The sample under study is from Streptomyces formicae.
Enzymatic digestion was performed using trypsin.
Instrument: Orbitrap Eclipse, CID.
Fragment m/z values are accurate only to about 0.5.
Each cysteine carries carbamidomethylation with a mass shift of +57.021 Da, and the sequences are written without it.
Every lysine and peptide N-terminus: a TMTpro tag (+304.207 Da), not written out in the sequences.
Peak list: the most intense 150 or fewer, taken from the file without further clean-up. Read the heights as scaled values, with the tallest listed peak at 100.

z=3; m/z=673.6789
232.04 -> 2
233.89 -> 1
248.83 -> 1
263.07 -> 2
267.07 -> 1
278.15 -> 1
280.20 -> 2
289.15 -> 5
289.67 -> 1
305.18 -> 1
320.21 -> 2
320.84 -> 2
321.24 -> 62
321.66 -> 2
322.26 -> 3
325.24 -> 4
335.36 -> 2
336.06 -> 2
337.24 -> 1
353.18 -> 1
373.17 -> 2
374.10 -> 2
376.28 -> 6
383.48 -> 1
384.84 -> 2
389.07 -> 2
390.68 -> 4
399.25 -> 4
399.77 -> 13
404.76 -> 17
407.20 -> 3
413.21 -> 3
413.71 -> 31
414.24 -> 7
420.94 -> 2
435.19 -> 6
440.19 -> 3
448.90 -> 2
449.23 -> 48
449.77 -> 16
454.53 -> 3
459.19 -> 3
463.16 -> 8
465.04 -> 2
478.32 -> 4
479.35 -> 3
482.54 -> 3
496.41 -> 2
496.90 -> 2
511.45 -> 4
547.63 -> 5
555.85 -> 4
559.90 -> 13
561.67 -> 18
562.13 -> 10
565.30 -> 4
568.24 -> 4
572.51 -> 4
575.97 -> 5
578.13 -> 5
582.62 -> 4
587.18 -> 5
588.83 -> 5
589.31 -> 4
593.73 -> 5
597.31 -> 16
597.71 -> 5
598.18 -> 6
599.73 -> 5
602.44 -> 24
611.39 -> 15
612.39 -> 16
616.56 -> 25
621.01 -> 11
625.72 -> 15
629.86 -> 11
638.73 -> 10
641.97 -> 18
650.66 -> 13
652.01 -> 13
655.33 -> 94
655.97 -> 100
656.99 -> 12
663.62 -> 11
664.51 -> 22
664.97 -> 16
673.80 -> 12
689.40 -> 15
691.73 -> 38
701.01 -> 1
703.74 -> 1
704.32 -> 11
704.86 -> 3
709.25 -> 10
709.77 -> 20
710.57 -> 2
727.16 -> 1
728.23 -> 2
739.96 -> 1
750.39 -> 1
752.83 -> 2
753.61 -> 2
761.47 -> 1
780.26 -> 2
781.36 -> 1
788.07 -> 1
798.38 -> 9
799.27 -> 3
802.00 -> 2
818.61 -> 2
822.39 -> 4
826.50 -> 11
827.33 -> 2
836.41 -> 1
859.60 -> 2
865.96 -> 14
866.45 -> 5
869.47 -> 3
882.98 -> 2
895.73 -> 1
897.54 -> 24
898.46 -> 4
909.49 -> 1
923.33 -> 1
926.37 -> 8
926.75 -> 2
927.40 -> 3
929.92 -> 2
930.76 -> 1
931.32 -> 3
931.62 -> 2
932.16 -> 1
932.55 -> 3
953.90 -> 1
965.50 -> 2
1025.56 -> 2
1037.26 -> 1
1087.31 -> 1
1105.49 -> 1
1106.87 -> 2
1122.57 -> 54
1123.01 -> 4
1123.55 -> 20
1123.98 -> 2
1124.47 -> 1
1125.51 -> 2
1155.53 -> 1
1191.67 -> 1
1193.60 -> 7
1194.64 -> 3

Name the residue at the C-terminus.
R, that is, arginine.

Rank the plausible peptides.
APESHAPVQEGPPENR - 99%

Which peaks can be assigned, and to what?
289.15 (y_2), 376.28 (b_1), 399.77 (y_7++), 413.71 (b_5++), 449.23 (b_6++), 561.67 (y_10++), 597.31 (y_11++), 602.44 (b_3), 611.39 (b_9++), 612.39 (y_5), 689.40 (b_4), 704.32 (b_11++), 709.77 (y_13++), 798.38 (y_7), 799.27 (y_7 iso1), 822.39 (y_15++), 826.50 (b_5), 827.33 (b_5 iso1), 865.96 (b_14++), 897.54 (b_6), 898.46 (b_6 iso1), 1025.56 (y_9), 1122.57 (y_10), 1193.60 (y_11), 1194.64 (y_11 iso1)

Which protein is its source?
Xanthine dehydrogenase iron-sulfur subunit (KY5_3099c, A0A291Q9E3), residues 267 to 282.

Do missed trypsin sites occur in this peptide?
There are none.

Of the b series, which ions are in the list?
b1, b3, b4, b5, b6, b9, b11 and b14.